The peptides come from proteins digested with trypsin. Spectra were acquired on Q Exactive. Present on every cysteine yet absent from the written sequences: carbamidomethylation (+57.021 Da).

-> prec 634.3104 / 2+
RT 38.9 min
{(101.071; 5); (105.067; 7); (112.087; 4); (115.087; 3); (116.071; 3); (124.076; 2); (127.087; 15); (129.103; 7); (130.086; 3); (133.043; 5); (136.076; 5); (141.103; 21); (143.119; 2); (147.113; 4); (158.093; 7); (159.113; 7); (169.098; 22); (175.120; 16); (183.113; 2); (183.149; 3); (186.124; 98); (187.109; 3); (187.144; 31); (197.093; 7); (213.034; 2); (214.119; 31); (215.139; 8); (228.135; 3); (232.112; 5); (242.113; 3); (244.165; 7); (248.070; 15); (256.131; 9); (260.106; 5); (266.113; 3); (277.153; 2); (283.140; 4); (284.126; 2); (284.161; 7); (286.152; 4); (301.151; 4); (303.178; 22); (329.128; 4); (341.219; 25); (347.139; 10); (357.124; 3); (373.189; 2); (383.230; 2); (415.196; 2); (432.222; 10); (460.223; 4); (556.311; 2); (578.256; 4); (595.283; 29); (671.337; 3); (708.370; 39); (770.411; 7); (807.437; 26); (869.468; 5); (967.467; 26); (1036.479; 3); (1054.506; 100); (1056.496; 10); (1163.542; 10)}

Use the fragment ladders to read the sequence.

Precursor neutral mass is 1266.606 Da (m/z 634.3104, charge state 2+).

The y ions, taken from the C-terminus, build up from water plus a proton (19.018):
y1 175.120: +156.102 = R
y? 303.178: +128.058 = a gap consistent with Q, or A + G
y? 432.222: +129.044 = E
y? 595.283: +163.061 = Y
y? 708.370: +113.087 = L/I
y? 807.437: +99.067 = V
y? 967.467: +160.030 = C(+57.02)
y? 1054.506: +87.039 = S
Gap from the last y ion to MH+: 213.11 = a gap consistent with G + R, or N + V

Here is the b series, read from the N-terminus and starting from a proton (1.007):
b2 214.119: +213.112 = a gap consistent with G + R, or N + V
b3 301.151: +87.032 = S

Partial sequence: [213.112 Da]SCVLYE[128.058 Da]R. I and L are not distinguished.

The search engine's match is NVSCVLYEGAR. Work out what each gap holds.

213.112 = NV (calculated 213.111)
128.058 = GA (calculated 128.059)
Its calculated mass is 1266.603 Da, and the precursor gives 1266.606.

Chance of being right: 0.99
Matched peaks:
R-NH3 immonium 112.09
C(cam) immonium 133.04
Y immonium 136.08
y1-NH3 158.09
internal VS-CO 159.11
internal VS-H2O 169.10
y1 175.12
a2 186.12
internal VS 187.11
b2-NH3 197.09
b2 214.12
internal CV-CO 232.11
internal SC 248.07
internal CV 260.11
internal LY 277.15
b3-H2O 283.14
b3-NH3 284.13
y3-NH3 286.15
b3 301.15
y3 303.18
internal VSC-H2O 329.13
internal VSC 347.14
internal CVL 373.19
y4-NH3 415.20
y4 432.22
internal SCVL 460.22
y5-NH3 578.26
y5 595.28
y6 708.37
y7 807.44
y8 967.47
y9 1054.51